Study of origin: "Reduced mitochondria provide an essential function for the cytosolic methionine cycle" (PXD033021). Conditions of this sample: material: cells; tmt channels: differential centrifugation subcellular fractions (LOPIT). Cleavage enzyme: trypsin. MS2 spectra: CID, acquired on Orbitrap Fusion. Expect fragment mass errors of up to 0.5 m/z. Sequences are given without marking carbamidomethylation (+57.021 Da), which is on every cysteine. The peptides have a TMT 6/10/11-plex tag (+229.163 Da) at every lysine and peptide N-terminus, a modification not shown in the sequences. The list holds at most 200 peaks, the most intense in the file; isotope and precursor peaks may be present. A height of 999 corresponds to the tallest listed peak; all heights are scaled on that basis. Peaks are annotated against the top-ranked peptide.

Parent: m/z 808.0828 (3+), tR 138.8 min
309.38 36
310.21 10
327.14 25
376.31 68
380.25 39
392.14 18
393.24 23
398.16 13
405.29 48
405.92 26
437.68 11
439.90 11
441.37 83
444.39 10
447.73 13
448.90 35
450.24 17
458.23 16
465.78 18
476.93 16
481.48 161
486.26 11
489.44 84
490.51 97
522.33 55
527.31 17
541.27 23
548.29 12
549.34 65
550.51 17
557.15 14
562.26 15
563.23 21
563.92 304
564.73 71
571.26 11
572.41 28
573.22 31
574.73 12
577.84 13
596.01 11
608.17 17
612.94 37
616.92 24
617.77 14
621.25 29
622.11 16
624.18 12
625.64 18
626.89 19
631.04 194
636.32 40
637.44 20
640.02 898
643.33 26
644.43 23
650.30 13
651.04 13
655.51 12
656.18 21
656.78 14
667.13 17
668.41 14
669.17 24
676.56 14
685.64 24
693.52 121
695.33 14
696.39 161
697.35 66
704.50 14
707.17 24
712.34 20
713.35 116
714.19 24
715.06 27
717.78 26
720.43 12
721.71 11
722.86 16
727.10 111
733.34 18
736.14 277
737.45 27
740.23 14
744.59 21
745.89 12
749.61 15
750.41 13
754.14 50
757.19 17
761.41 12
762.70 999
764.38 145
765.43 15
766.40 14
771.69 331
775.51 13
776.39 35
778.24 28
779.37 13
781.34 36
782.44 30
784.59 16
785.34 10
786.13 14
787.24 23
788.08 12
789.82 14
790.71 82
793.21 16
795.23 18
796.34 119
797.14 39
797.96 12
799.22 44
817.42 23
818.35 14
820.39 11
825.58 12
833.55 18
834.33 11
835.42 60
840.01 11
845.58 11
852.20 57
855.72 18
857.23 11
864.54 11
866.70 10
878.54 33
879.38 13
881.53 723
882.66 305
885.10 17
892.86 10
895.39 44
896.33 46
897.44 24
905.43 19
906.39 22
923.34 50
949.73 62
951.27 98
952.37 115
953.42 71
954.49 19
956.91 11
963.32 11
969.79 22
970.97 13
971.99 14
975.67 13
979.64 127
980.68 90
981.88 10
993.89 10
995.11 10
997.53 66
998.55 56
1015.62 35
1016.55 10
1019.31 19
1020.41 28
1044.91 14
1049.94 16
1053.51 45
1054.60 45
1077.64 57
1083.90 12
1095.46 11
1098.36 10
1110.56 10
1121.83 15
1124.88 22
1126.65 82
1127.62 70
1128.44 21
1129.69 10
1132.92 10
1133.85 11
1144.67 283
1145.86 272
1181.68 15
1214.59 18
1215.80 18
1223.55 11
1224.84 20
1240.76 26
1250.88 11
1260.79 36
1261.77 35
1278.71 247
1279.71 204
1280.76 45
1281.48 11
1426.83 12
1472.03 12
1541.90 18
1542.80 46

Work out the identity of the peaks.
393.24 (y3 +M(+15.99)AR) | 522.33 (y4 +E) | 881.53 (y7 +PYV) | 441.37 (y7++) | 952.37 (y8 +A) | 1053.51 (y9 +T) | 1278.71 (y11 +PQ) | 640.02 (y11++) | 713.35 (y12++ +F) | 549.34 (b3 +GYV) | 696.39 (b4 +F) | 997.53 (b7 +LST) | 1144.67 (b8 +F) | 736.14 (b11++ +PQT) | 771.69 (b12++ +A) | 951.27 (b15++ +PYV) | 1015.62 (b16++ +E) | 631.04 (y11-H2O++) | 878.54 (b6-H2O) | 979.64 (b7-H2O) | 1126.65 (b8-H2O) | 727.10 (b11-H2O++) | 762.70 (b12-H2O++) | 550.51 (b3 iso1) | 697.35 (b4 iso1) | 879.38 (b6-H2O iso1) | 882.66 (y7 iso1) | 953.42 (y8 iso1) | 980.68 (b7-H2O iso1) | 1127.62 (b8-H2O iso1) | 1279.71 (y11 iso1)

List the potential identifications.
GYVFLSTFPQTAPYVEM(+15.99)AR
Reliability: secure, 99%

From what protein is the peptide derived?
Reticulon domain-containing protein (PAPYR_5710, A0ABQ8UGZ4), residues 183 to 201.

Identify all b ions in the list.
b3, b4, b7, b8, b11, b12, b15 and b16.

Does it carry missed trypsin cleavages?
Missed cleavages: none.